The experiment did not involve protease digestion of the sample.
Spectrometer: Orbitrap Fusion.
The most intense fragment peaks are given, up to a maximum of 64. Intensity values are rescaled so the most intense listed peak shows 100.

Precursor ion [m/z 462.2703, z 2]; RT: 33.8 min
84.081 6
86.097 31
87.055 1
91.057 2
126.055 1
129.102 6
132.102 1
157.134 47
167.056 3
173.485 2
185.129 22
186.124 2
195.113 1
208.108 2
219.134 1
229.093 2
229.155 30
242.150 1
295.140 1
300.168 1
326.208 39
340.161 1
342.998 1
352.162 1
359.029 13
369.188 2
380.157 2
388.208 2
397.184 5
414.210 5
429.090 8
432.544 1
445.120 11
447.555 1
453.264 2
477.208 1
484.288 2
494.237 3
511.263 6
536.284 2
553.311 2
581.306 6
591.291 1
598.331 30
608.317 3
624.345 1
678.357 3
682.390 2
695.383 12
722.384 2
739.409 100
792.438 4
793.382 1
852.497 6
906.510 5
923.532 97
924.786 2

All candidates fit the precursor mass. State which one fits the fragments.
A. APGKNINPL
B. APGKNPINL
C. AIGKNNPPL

It's C: AIGKNNPPL. Matched b and y ions: 5 for A, 3 for B and 12 for C.

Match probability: 0.99
Assignments:
84.08  imm K-NH3
86.10  imm L/I
87.06  imm N
132.10  y1
157.13  a2
185.13  b2
186.12  int GK
195.11  int PP
229.09  int NN
229.16  y2
242.15  b3
300.17  int GKN
326.21  y3
388.21  b8-NH3++
414.21  int GKNN
453.26  precursor-H2O++
484.29  b5
581.31  b6-NH3
598.33  b6
678.36  b7-NH3
682.39  y6
695.38  b7
722.38  y7-NH3
739.41  y7
792.44  b8
852.50  y8
923.53  precursor